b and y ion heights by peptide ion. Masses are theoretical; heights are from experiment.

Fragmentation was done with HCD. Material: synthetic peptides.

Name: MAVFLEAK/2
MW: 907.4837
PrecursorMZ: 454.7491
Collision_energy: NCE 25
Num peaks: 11
147.113 5 y1
203.085 70 b2
218.150 13 y2
302.153 18 b3
347.193 10 y3
353.710 9 y6++
449.222 1 b4
460.277 20 y4
607.345 68 y5
706.413 100 y6
777.451 69 y7

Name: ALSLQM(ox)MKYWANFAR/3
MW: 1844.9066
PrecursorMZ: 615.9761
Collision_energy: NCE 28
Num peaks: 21
175.119 3 y1
185.128 22 b2
246.156 2 y2
272.160 7 b3
393.224 3 y3
507.267 9 y4
528.275 3 y8++
578.305 19 y5
593.795 2 y9++
667.313 13 y10++
731.342 15 y11++
764.384 12 y6
787.884 16 y12++
791.379 2 b7
831.400 100 y13++
887.942 3 y14++
919.474 1 b8
927.447 10 y7
1055.542 3 y8
1082.537 2 b9
1186.583 1 y9

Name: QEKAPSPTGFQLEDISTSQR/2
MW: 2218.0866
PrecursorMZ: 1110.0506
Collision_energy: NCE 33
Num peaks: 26
175.119 16 y1
258.108 23 b2
303.178 5 y2
386.203 16 b3
390.210 15 y3
457.241 100 b4
491.257 15 y4
578.289 44 y5
641.325 5 b6
691.373 95 y6
789.892 56 y14++
806.400 30 y7
833.408 10 y15++
881.934 71 y16++
917.453 40 y17++
935.443 30 y8
981.500 75 y18++
1046.021 5 y19++
1048.527 34 y9
1176.585 27 y10
1323.654 16 y11
1380.675 26 y12
1481.723 3 y13
1578.776 37 y14
1762.861 41 y16
1833.898 3 y17

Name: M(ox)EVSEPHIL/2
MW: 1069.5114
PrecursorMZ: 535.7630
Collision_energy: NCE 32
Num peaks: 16
132.102 6 y1
245.186 21 y2
277.085 58 b2
376.154 64 b3
382.245 18 y3
413.674 37 b7++
463.186 4 b4
470.216 6 b8++
479.298 100 y4
592.228 4 b5
608.340 7 y5
689.281 8 b6
695.372 51 y6
794.441 44 y7
826.340 10 b7
923.483 11 y8